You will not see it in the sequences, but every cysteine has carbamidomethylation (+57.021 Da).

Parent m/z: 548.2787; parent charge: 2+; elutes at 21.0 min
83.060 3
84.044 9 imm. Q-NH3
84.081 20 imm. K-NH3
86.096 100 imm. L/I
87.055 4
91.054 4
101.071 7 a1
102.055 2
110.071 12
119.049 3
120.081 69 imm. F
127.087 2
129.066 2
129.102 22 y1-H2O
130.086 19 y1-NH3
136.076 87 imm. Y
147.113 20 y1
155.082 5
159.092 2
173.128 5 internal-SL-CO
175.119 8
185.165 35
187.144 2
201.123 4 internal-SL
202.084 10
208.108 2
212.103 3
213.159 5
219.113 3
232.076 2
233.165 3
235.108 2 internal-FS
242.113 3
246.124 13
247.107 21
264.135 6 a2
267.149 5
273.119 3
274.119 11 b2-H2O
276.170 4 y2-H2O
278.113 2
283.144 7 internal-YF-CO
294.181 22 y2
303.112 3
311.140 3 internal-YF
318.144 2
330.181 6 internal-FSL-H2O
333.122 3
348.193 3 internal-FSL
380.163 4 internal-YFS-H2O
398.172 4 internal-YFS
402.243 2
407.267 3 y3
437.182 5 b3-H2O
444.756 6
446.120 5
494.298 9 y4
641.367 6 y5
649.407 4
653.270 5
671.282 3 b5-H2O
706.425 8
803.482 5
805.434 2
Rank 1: QYYFSLFK (very high, 99%)
PTMs: none; Chemical formula: C56H74N10O13; Calculated monoisotopic mass: 1094.5437 Da; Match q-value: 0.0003

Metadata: Enzymatic digestion was performed using trypsin. Fragmentation: HCD; instrument: Q Exactive.